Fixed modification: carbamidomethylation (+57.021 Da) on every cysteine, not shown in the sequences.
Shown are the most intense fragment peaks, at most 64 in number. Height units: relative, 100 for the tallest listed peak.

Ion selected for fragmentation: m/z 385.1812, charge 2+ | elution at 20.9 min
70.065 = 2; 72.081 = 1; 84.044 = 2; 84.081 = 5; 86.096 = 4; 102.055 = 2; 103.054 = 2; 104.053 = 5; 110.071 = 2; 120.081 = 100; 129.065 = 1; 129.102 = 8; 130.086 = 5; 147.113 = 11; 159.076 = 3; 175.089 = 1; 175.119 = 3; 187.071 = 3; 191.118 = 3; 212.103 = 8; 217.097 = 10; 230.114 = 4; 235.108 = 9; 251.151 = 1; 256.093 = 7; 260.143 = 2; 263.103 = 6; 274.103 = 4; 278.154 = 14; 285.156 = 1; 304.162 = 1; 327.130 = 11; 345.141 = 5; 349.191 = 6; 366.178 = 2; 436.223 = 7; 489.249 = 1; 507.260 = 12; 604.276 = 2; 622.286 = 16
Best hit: FDASAMK 99%
Monoisotopic mass: 768.3476 Da; Precursor error: +0.3 ppm; Bonds covered: 6 of 6; From protein: Eukaryotic porin protein (TGME49_263300, A0A125YUK0); Protein positions: 152-158; Species: Toxoplasma gondii
What each peak is:
  84.08 immonium K-NH3
  104.05 immonium M
  120.08 immonium F
  129.10 y1-H2O
  130.09 y1-NH3
  147.11 y1
  159.08 internal-AS
  187.07 internal-DA
  212.10 internal-ASA-H2O
  230.11 internal-ASA
  235.11 a2
  256.09 internal-DAS-H2O
  260.14 y2-H2O
  263.10 b2
  274.10 internal-DAS
  278.15 y2
  345.14 internal-DASA
  349.19 y3
  436.22 y4
  489.25 y5-H2O
  507.26 y5
  604.28 y6-H2O
  622.29 y6

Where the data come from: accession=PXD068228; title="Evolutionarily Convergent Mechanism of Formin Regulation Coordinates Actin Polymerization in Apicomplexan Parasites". organism=Toxoplasma gondii ME49. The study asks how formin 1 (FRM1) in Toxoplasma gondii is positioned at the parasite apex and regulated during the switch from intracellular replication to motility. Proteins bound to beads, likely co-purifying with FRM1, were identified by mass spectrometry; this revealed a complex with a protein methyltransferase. Sample details: strain: ME49; extract: in-gel tryptic digest. For digestion, trypsin was used. MS used: Orbitrap Eclipse.